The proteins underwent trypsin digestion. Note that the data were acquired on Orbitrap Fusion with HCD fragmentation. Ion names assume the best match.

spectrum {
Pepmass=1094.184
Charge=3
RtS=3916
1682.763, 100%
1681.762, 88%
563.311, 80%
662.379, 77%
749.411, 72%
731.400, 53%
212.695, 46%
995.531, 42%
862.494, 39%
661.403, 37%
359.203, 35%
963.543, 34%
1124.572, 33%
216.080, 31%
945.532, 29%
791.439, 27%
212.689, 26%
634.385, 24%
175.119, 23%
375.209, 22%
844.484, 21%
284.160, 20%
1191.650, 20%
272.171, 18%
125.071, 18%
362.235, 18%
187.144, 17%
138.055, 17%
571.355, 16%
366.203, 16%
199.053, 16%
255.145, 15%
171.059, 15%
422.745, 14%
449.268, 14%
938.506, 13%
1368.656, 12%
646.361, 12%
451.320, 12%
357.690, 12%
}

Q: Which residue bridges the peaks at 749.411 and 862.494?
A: The gap equals 113.083 and corresponds to leucine or isoleucine (L/I), which has a residue mass of 113.084.

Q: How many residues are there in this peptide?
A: It contains 27 residues.

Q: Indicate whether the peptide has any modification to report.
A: Yes. To be listed: a TMTpro tag on the N-terminus, oxidation on M10, carbamidomethylation on C11 and carbamidomethylation on C15.

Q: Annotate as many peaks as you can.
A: 175.119 = y1+, 255.145 = y2-NH3+, 272.171 = y2+, 284.160 = internal-VSP, 359.203 = y3+, 362.235 = b1+, 449.268 = b2+, 563.311 = b3+, 571.355 = y5+, 634.385 = a4+, 662.379 = b4+, 731.400 = b5-H2O+, 749.411 = b5+, 791.439 = y7+, 844.484 = b6-H2O+, 862.494 = b6+, 938.506 = y8+, 945.532 = b7-H2O+, 963.543 = b7+, 995.531 = y9+, 1124.572 = y10+, 1191.650 = b9+, 1681.762 = y15+, 1682.763 = y15+ 13C

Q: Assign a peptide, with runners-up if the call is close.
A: (+304.21)-GSNVSLTLDM(+15.99)C(+57.02)TPGC(+57.02)NEEGFGYLVSPR
Confidence in the match: 99%
Other possibilities: none in contention

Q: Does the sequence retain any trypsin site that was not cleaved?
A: Zero.

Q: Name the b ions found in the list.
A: b1, b2, b3, b4, b5, b6, b7 and b9.